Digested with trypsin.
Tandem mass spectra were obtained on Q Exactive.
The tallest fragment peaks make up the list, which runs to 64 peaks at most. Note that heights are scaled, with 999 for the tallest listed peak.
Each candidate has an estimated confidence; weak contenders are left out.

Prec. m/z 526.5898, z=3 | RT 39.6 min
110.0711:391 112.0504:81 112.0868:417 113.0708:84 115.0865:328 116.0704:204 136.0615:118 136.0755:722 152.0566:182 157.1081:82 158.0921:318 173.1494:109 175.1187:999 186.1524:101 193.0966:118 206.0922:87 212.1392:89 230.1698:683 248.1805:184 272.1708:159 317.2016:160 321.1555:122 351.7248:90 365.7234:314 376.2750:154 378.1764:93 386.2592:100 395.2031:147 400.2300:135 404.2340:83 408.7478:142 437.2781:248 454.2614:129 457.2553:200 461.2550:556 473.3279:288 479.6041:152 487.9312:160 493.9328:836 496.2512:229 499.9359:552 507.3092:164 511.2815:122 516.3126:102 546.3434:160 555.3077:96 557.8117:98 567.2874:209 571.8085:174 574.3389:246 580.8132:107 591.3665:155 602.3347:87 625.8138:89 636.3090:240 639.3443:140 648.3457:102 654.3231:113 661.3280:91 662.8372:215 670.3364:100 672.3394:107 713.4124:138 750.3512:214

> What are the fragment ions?
175.1187 y(1); 395.2031 y(3); 496.2512 y(4); 567.2874 y(5); 317.2016 b(1); 404.2340 b(2); 461.2550 b(3); 574.3389 b(4); 365.7234 b(5)++; 157.1081 y(1)-H2O; 158.0921 y(1)-NH3; 321.1555 y(2)-NH3; 378.1764 y(3)-NH3; 636.3090 y(6)-H3PO4; 750.3512 y(7)-H3PO4; 713.4124 b(5)-NH3; 457.2553 b(7)-H3PO4++; 571.8085 b(10)-H3PO4++; 546.3434 a(4); 493.9328 precursor-H3PO4+++; 112.0868 Imm-R-NH3; 136.0755 Imm-Y; 230.1698 tag ion

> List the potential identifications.
#1 (+229.16)-SSGLRNS(+79.97)ATGYR (confidence 0.90)

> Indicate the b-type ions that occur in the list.
b1, b2, b3, b4 and b5.

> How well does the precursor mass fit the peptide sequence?
The error is -5.4 ppm, given a calculated m/z of 526.5927.